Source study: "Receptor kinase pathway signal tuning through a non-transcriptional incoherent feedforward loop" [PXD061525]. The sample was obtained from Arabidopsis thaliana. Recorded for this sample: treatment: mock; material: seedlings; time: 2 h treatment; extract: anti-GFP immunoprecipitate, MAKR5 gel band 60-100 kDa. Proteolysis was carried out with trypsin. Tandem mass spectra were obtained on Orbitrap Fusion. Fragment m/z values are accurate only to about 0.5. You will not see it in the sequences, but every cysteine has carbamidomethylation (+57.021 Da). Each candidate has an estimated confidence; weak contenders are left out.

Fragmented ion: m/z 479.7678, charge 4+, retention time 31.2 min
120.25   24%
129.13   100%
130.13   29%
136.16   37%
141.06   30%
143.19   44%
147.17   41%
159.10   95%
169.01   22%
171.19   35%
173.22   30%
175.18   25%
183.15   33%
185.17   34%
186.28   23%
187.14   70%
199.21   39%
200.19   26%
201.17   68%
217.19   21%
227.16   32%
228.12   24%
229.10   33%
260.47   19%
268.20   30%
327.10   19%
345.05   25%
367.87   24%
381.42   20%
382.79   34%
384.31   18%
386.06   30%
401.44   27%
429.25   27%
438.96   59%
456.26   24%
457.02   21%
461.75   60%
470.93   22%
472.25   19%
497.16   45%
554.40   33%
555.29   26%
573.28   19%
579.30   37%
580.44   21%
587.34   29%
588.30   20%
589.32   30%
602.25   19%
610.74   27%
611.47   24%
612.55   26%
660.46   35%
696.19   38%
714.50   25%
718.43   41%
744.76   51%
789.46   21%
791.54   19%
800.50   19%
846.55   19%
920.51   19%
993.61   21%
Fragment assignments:
- 147.17: y1 +K
- 589.32: y5
- 718.43: y6 +E
- 846.55: y7 +K
- 993.61: y8 +F
- 554.40: y9 2+ +N
- 610.74: y10 2+ +L
- 660.46: y11 2+ +V
- 696.19: y12 2+ +A
- 744.76: y13 2+ +P
- 201.17: b2 +IS
- 429.25: b4 +VE
- 129.13: y1-H2O
- 183.15: b2-H2O
- 791.54: b8-H2O
- 173.22: a2
- 120.25: F immonium
Ranked matches: {"ISVEPAVLNFKEANEKK": "99%"}
PTMs: none | Monoisotopic mass: 1915.0415 Da | Mass error: +0.3 ppm | Explained intensity: 31% | Cleavages seen: 11 of 16 | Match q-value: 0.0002 | Measured neutral mass: 1915.042 Da | Residues whose order the peaks leave open: I1-S2, V3-E4, A13-K16